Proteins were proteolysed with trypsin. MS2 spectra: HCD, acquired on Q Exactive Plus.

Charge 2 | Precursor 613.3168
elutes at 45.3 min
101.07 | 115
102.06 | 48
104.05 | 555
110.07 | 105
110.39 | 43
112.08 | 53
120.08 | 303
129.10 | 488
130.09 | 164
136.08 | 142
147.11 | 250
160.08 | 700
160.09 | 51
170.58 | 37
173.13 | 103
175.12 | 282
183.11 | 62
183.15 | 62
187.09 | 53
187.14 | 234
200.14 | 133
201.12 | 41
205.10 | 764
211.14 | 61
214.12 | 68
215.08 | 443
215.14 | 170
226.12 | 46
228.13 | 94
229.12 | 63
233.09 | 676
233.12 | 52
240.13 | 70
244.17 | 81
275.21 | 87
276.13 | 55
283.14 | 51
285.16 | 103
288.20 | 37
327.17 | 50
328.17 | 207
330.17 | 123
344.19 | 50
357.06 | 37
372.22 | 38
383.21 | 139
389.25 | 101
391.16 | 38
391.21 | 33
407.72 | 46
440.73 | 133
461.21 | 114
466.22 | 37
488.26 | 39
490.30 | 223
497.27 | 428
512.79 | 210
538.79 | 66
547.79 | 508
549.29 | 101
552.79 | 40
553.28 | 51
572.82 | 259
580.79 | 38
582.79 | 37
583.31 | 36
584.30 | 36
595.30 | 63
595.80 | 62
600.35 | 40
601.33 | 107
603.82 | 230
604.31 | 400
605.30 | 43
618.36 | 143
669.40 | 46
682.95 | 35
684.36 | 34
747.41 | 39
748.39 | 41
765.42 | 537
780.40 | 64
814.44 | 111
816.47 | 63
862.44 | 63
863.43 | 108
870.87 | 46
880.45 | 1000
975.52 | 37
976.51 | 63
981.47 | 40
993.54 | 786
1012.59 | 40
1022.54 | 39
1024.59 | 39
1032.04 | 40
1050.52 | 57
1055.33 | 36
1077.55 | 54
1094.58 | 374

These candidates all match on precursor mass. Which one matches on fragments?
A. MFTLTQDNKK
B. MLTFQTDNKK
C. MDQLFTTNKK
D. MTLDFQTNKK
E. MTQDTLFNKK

Option D.

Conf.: 0.99
Matched peaks: 101.07 -> imm(Q), 104.05 -> imm(M), 120.08 -> imm(F), 129.10 -> y1-H2O, 130.09 -> y1-NH3, 147.11 -> y1, 187.14 -> int TL-CO, 201.12 -> int LD-CO, 205.10 -> a2, 215.08 -> b2-H2O, 215.14 -> int TL, 229.12 -> int LD, 233.09 -> b2, 275.21 -> y2, 276.13 -> int FQ, 328.17 -> b3-H2O, 330.17 -> int TLD, 344.19 -> int TNK, 372.22 -> y3-NH3, 383.21 -> y6++, 389.25 -> y3, 391.16 -> int DFQ, 440.73 -> y7++, 461.21 -> b4, 488.26 -> y8-H2O++, 490.30 -> y4, 497.27 -> y8++, 538.79 -> y9-H2O++, 547.79 -> y9++, 600.35 -> y5-H2O, 601.33 -> y5-NH3, 604.31 -> p-H2O++, 618.36 -> y5, 747.41 -> y6-H2O, 748.39 -> y6-NH3, 765.42 -> y6, 862.44 -> y7-H2O, 863.43 -> y7-NH3, 880.45 -> y7, 975.52 -> y8-H2O, 976.51 -> y8-NH3, 993.54 -> y8, 1077.55 -> y9-NH3, 1094.58 -> y9